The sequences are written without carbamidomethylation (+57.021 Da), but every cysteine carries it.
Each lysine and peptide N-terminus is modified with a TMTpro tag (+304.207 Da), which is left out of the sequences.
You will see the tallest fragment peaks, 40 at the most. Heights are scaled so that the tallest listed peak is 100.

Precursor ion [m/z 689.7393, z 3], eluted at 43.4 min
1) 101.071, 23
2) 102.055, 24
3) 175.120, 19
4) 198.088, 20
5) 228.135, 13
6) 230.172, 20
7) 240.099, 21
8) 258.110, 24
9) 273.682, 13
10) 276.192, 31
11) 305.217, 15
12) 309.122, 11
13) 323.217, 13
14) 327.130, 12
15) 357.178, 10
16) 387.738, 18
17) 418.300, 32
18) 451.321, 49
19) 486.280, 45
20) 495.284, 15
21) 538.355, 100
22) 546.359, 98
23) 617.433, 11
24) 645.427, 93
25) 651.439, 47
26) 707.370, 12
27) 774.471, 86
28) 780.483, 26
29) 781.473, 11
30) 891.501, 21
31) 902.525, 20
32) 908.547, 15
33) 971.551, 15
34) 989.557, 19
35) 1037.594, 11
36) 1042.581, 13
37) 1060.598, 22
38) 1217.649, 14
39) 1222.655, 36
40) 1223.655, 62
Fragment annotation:
538.355: y2+
546.359: b2+
645.427: b3+
774.471: b4+
451.321: y1+
651.439: y3+
418.300: b1+
780.483: y4+
102.055: Imm-E
258.110: internal-EQ
101.071: Imm-Q
1060.598: b7+
240.099: internal-EQ-H2O
902.525: b5+
989.557: b6+
971.551: b6-H2O+
908.547: y5+
305.217: whole tag
1042.581: b7-H2O+
228.135: internal-QV
617.433: a3+
357.178: internal-QVE
Proposed sequence: LQVEQSAVQELSK
Reliability: high, 99%
Cleavages seen: 12 of 12; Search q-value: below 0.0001; From protein: Nesprin-1 (Syne1, Q6ZWR6); Measured neutral mass: 2066.196 Da; Residues whose order the peaks leave open: none

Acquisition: Species sampled: Mus musculus. Experimental condition: material: medial prefrontal cortex. The proteins were cleaved with trypsin. The mass spectrometer was Orbitrap Fusion Lumos.